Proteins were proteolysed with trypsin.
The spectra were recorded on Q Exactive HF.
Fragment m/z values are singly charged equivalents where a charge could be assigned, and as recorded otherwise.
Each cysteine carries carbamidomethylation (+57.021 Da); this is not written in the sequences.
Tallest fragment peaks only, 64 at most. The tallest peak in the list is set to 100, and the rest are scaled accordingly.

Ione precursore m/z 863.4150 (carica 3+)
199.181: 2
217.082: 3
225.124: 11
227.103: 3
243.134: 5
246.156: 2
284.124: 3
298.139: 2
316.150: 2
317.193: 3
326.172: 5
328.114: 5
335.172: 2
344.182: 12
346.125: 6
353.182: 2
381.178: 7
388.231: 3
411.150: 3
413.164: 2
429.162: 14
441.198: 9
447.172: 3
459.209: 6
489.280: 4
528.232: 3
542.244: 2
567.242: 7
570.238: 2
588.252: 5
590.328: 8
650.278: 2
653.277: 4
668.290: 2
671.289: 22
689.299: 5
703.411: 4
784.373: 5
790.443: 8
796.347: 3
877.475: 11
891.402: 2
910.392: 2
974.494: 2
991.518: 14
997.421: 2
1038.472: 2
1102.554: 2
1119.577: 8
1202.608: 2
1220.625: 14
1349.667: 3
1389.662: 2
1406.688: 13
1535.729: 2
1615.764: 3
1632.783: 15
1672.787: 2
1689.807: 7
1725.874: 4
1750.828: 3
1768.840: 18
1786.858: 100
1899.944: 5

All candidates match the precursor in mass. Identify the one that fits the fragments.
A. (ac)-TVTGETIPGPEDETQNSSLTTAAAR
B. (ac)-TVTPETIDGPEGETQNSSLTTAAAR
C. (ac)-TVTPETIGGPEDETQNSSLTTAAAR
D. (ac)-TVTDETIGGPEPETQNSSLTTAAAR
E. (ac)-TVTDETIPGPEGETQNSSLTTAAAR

Candidate E, (ac)-TVTDETIPGPEGETQNSSLTTAAAR. Matched b and y ions stand at 14 for A, 18 for B, 14 for C, 20 for D and 23 for E.

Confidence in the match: 0.99
Interpreted peaks:
246.156,y2
317.193,y3
388.231,y4
489.280,y5
590.328,y6
703.411,y7
790.443,y8
877.475,y9
991.518,y10
1119.577,y11
1220.625,y12
1349.667,y13
1406.688,y14
1535.729,y15
1632.783,y16
1689.807,y17
1786.858,y18
1899.944,y19
243.134,b2
344.182,b3
459.209,b4
588.252,b5
689.299,b6
974.494,y10-NH3
1102.554,y11-NH3
1202.608,y12-H2O
1389.662,y14-NH3
1615.764,y16-NH3
1672.787,y17-NH3
1768.840,y18-H2O
225.124,b2-H2O
326.172,b3-H2O
441.198,b4-H2O
570.238,b5-H2O
671.289,b6-H2O
784.373,b7-H2O
217.082,internal-TD
227.103,internal-PE
284.124,internal-GPE
298.139,internal-VTD-H2O
316.150,internal-VTD
328.114,internal-TDE-H2O
346.125,internal-TDE
381.178,internal-PGPE
413.164,internal-PEGE
447.172,internal-TDET
567.242,internal-PGPEGE